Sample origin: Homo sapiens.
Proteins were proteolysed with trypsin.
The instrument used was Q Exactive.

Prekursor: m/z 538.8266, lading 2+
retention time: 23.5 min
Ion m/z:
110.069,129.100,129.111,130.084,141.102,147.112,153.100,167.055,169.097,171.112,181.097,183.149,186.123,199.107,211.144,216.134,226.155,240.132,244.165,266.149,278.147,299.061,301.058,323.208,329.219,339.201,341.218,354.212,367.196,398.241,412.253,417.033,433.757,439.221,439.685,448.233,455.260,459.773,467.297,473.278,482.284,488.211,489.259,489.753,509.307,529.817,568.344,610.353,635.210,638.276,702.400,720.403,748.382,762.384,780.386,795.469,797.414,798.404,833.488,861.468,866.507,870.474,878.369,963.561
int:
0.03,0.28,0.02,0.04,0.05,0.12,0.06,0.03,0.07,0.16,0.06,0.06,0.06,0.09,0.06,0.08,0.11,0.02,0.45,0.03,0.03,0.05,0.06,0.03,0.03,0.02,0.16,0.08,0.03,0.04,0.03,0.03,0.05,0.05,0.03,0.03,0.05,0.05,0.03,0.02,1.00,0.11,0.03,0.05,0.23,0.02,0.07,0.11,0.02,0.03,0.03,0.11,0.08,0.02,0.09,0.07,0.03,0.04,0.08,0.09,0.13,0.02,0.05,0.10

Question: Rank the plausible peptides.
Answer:
  IPAK(cam)TPPAPK (probable, 85%)

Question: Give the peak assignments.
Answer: 482.284 y9^2 | 244.165 y2 | 129.100 y1-H2O | 509.307 y5 | 171.112 int(TP-CO) | 866.507 y8 | 147.112 y1 | 226.155 y2-H2O | 610.353 y6 | 963.561 y9 | 199.107 int(TP) | 833.488 b8 | 354.212 int(PAK(cam)) | 568.344 b5 | 169.097 int(PA) | 795.469 y7 | 211.144 b2 | 181.097 int(TP-H2O) | 183.149 a2 | 141.102 int(PA-CO) | 433.757 y8^2 | 455.260 int(PAK(cam)T) | 130.084 y1-NH3 | 398.241 y7^2 | 467.297 b4 | 266.149 int(PPA) | 412.253 y4 | 367.196 int(TPPA) | 473.278 y9-H2O^2 | 529.817 precursor-H2O^2

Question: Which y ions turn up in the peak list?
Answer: y1, y2, y4, y5, y6, y7, y8 and y9.

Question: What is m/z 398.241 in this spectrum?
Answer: You are looking at y7^2 at m/z 398.241, which corresponds to the last 7 residues (KTPPAPK), charge 2+.